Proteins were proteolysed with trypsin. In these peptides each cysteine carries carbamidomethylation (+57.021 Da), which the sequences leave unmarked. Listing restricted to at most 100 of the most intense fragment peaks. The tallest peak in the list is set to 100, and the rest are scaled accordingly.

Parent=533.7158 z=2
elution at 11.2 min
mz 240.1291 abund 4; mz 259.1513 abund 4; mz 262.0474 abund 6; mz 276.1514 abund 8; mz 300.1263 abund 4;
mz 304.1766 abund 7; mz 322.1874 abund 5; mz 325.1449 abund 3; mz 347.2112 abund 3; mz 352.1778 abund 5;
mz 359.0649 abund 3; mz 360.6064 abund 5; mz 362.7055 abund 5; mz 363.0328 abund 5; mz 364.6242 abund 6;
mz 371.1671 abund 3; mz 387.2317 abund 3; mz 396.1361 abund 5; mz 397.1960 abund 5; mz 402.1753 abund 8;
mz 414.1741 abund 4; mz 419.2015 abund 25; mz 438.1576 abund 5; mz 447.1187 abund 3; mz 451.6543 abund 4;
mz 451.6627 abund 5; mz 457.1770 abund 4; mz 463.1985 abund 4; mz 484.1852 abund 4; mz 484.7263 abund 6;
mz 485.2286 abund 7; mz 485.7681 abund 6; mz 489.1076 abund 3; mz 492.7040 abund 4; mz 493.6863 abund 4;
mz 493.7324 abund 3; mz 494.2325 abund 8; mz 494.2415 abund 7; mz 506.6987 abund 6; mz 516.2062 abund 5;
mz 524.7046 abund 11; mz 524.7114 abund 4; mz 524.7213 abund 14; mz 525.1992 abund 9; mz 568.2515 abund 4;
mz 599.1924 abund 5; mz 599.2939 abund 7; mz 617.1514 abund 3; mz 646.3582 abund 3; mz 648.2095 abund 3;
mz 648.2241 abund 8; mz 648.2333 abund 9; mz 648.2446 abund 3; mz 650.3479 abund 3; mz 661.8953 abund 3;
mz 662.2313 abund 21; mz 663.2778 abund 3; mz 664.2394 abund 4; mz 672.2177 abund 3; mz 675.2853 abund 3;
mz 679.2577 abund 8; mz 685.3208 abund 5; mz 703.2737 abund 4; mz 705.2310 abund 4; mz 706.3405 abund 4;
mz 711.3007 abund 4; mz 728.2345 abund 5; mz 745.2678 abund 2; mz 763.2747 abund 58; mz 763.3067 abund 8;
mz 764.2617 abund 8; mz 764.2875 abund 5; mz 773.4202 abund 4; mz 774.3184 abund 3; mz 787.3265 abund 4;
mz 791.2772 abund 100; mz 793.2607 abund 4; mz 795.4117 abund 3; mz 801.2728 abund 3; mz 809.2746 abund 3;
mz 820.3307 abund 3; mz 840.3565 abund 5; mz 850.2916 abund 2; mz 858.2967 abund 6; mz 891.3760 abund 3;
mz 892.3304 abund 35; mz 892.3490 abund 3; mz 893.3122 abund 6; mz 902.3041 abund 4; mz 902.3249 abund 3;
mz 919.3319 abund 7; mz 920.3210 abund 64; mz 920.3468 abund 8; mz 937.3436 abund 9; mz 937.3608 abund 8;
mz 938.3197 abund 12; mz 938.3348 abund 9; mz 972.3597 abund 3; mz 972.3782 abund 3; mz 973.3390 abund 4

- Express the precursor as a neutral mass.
  1065.417 Da, obtained as 2 × (m/z − 1.00728).

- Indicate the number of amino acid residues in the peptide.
  7 residues in total.

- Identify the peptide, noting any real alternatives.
  FRDY[Phospho]EEK
Confidence: 85%
Other possibilities: something else, 15%

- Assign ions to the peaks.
  y2+ at 276.1514; b2+ at 304.1766; b5++ at 396.1361; b3-NH3+ at 402.1753; b3+ at 419.2015; b6-H2O++ at 451.6543; y6-NH3++ at 451.6627; prec-H3PO4++ at 484.7263; prec-H3PO4++ isotope at 485.2286; prec-H2O++ at 524.7114; prec-NH3++ at 525.1992; y4+ at 648.2241; b4+ at 662.2313; a5+ at 763.2747; b5+ at 791.2772; b6-H2O+ at 902.3041; y6-NH3+ at 902.3249; b6+ at 920.3210

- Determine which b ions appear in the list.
  b2, b3, b4, b5 and b6.

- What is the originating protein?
  Protein Hook homolog 1 (HOOK1, Q9UJC3), residues 657 to 663.